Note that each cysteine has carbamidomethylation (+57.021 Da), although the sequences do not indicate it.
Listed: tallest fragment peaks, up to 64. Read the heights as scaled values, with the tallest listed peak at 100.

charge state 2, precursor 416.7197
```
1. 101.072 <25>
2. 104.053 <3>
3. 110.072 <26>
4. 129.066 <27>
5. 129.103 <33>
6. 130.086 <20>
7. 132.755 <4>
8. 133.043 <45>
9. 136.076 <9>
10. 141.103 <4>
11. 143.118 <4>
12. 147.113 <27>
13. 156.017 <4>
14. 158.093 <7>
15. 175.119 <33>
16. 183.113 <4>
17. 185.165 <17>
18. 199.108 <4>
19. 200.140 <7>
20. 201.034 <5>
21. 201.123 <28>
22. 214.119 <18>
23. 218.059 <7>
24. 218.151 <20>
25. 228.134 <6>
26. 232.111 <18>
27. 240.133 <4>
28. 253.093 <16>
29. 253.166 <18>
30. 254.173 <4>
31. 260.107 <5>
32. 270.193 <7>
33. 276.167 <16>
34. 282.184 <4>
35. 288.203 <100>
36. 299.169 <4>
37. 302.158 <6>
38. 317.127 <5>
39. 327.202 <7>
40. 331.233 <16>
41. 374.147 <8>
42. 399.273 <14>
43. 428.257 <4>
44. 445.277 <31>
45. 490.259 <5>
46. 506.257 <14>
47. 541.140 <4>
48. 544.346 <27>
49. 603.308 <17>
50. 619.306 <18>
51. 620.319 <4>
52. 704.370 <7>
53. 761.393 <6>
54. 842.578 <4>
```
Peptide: AGCVNLAK
Chance of being right: 99%
Precursor mass error: -2.9 ppm
Share of listed intensity explained: 45%
Cleavages seen: 7 of 7
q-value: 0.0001
Protein: C-1-tetrahydrofolate synthase, cytoplasmic (NCU03877, V5IKQ3)
Position in protein: 928-935
Organism: Neurospora crassa
Order not shown by the fragments: none
Matched peaks: 101.07 -> a2; 129.07 -> b2; 129.10 -> y1-H2O; 130.09 -> y1-NH3; 133.04 -> immonium C(cam); 147.11 -> y1; 200.14 -> y2-H2O; 201.12 -> y2-NH3; 218.15 -> y2; 299.17 -> internal-NLA; 317.13 -> internal-GCV; 327.20 -> internal-VNL; 331.23 -> y3; 374.15 -> internal-CVN; 428.26 -> y4-NH3; 445.28 -> y4; 544.35 -> y5; 704.37 -> y6; 761.39 -> y7

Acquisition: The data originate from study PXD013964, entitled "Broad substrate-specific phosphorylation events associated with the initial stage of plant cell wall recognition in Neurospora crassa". The sample material stems from Neurospora crassa. Sample conditions: strain: FGSC 2489; genotype: wild type; medium: Vogel's salts, pre-grown on 2% sucrose; treatment: D-galacturonic acid + L-rhamnose; dose: 1 mM each; time: 2 minute. Protein cleavage by trypsin. The instrument was Q Exactive.